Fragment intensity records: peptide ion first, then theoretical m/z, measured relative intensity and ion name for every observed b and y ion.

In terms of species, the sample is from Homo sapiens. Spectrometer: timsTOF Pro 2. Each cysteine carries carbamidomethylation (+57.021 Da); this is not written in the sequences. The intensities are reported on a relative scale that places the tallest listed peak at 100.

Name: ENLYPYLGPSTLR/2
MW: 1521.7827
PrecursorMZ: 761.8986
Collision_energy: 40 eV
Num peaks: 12
244.093 24 b2
288.203 12 y2
357.177 65 b3
520.240 21 b4
573.336 20 y5
617.293 46 b5
630.357 100 y6
743.441 27 y7
906.504 24 y8
950.462 14 b8
1003.557 46 y9
1166.620 14 y10

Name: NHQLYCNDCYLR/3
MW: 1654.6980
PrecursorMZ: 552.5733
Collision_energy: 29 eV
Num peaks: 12
252.109 32 b2
288.203 87 y2
380.168 58 b3
451.266 50 y3
493.252 100 b4
611.297 99 y4
656.315 67 b5
726.324 54 y5
816.346 10 b6
840.367 58 y6
1000.398 44 y7
1163.461 37 y8

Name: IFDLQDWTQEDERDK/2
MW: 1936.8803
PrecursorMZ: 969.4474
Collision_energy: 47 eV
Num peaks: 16
376.187 100 b3
418.241 59 y3
489.271 55 b4
547.283 54 y4
617.329 73 b5
662.310 36 y5
732.356 46 b6
791.353 27 y6
918.436 36 b7
919.412 9 y7
1020.459 20 y8
1206.539 25 y9
1321.566 45 y10
1391.611 25 b11
1449.624 58 y11
1677.735 14 y13

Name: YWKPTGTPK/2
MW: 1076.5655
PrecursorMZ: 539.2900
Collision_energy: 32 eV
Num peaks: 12
244.166 23 y2
345.213 19 y3
350.150 9 b2
402.235 16 y4
478.245 15 b3
503.282 17 y5
575.298 17 b4
600.335 100 y6
676.345 10 b5
728.430 35 y7
834.414 28 b7
914.509 7 y8

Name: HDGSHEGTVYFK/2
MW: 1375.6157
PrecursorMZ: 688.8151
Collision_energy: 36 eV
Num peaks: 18
253.093 43 b2
294.181 52 y2
310.115 34 b3
397.147 87 b4
457.245 71 y3
534.206 100 b5
556.313 55 y4
663.248 37 b6
714.382 42 y6
821.317 65 b8
843.425 69 y7
920.386 39 b9
980.484 34 y8
1067.516 18 y9
1083.449 48 b10
1124.537 38 y10
1230.517 84 b11
1239.564 51 y11

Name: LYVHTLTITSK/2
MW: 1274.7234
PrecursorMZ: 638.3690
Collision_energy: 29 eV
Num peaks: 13
277.155 91 b2
335.193 68 y3
376.223 46 b3
513.282 57 b4
614.330 100 b5
662.408 96 y6
727.414 74 b6
763.456 92 y7
828.461 58 b7
900.515 92 y8
941.545 58 b8
999.583 45 y9
1042.593 46 b9

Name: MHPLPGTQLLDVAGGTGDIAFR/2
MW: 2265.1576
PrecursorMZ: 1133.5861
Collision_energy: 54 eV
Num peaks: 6
366.159 18 b3
479.243 95 b4
506.309 100 y4
964.485 76 y10
1063.553 16 y11
1178.580 11 y12

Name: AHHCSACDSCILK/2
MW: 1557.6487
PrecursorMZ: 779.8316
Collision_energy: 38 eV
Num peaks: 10
260.197 100 y2
346.162 82 b3
506.193 62 b4
593.225 43 b5
620.344 66 y5
735.371 7 y6
939.320 37 b8
1186.382 34 b10
1213.501 73 y10
1350.560 44 y11

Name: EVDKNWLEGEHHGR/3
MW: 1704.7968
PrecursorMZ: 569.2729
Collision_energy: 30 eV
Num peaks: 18
344.145 41 b3
369.199 55 y3
411.186 50 y7++
467.728 44 y8++
506.258 39 y4
560.768 80 y9++
586.283 11 b5
617.789 52 y10++
635.301 54 y5
681.837 98 y11++
692.322 100 y6
739.350 42 y12++
772.362 63 b6
788.884 40 y13++
821.365 36 y7
885.446 30 b7
934.449 62 y8
1120.528 34 y9

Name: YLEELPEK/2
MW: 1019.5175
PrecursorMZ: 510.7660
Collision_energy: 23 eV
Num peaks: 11
277.155 62 b2
373.208 27 y3
406.197 33 b3
486.292 15 y4
535.240 19 b4
615.335 24 y5
648.324 15 b5
744.377 100 y6
745.377 72 b6
857.461 22 y7
874.419 31 b7

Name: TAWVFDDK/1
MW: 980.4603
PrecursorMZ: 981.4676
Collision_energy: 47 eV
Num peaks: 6
458.240 83 b4
524.235 95 y4
605.308 58 b5
623.304 100 y5
720.335 88 b6
835.362 59 b7

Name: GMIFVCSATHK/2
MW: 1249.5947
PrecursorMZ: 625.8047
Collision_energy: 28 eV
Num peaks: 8
302.153 62 b3
449.222 74 b4
543.289 39 y5
548.290 44 b5
703.319 100 y6
802.388 79 y7
949.456 54 y8
967.438 37 b9